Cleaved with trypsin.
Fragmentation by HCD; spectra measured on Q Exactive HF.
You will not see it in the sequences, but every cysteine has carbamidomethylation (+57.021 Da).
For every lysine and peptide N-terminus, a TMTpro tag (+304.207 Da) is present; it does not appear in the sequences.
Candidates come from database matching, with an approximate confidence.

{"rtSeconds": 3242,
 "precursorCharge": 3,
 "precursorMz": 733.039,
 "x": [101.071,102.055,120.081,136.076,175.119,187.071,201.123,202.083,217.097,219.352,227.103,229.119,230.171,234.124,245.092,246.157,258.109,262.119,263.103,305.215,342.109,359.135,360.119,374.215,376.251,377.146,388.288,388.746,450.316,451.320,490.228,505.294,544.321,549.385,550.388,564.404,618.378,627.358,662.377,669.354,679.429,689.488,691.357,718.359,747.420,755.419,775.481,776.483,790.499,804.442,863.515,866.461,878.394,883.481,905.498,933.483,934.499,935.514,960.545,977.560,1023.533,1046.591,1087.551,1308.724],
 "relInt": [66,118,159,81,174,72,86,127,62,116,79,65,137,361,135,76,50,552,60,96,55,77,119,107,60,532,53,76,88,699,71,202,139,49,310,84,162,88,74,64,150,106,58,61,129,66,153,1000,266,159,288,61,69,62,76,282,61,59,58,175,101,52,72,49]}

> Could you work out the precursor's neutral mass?
2196.095 Da [(m/z − 1.00728) × 3].

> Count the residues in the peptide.
17 residues.

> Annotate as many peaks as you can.
- immonium Q, 101.07
- immonium E, 102.06
- y1+, 175.12
- y2+, 246.16
- cleaved tag, 305.22
- y3+, 374.22
- b1+, 376.25
- b2+, 505.29
- y5+, 544.32
- b3+, 618.38
- y6-CH4SO+, 627.36
- y6+, 691.36
- b4+, 747.42
- y7-CH4SO+, 755.42
- b5+, 804.44
- b6+, 933.48

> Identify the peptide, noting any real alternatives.
AEIEGEIGM(ox)QQM(ox)GLQAR
Estimated confidence: almost certain

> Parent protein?
DNA repair protein recA homolog 1, chloroplastic (RECA, Q39199), residues 229 to 245 (other genes whose proteins hold it: 3).

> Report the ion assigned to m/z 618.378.
At m/z 618.378: b3+, corresponding to the first 3 residues (AEI), charge 1+.

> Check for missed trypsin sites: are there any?
None were missed.

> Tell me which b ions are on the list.
b1, b2, b3, b4, b5 and b6.